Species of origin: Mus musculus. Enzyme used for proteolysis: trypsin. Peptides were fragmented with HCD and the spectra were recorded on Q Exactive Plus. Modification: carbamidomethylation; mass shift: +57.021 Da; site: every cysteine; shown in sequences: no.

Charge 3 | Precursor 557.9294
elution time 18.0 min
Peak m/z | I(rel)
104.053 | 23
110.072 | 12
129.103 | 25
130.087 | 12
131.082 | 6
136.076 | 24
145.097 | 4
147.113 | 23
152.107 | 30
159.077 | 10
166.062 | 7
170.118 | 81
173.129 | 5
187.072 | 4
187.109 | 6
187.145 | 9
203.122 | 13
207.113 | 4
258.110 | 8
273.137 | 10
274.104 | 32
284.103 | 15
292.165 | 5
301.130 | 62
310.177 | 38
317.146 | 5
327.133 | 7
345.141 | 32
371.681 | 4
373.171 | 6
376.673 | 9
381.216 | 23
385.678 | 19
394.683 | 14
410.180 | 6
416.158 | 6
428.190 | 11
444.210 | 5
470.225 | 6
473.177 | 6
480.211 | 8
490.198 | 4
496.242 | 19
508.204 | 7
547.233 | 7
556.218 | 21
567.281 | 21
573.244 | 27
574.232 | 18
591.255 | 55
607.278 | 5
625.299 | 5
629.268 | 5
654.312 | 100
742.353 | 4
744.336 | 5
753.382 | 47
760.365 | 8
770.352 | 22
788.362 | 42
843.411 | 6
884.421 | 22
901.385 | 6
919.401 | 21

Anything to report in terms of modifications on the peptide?
Yes, as follows: hydroxyisobutyrylation on K6.

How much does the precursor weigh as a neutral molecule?
The expression (m/z − 1.00728) × 3 evaluates to 1670.766 Da.

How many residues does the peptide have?
Peptide length = 14 residues.

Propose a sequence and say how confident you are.
YHDGTK(hib)MVSADAYK
Match probability: 90%

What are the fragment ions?
104.05,imm. M
110.07,imm. H
129.10,y1-H2O
130.09,y1-NH3
131.08,int. GT-CO
136.08,imm. Y
147.11,y1
159.08,int. GT
187.07,int. AD
187.11,int. VS
258.11,int. ADA
273.14,a2
274.10,int. DGT
292.17,y2-H2O
301.13,b2
310.18,y2
345.14,int. SADA
373.17,int. VSAD
381.22,y3
385.68,b6-H2O²⁺
394.68,b6²⁺
416.16,b3
473.18,b4
496.24,y4
556.22,b5-H2O
567.28,y5
574.23,b5
654.31,y6
753.38,y7
760.37,a6
770.35,b6-H2O
788.36,b6
884.42,y8
901.39,b7-H2O
919.40,b7

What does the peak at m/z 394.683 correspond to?
Peak m/z 394.683 -> b6²⁺: the first 6 residues (YHDGTK), charge 2+.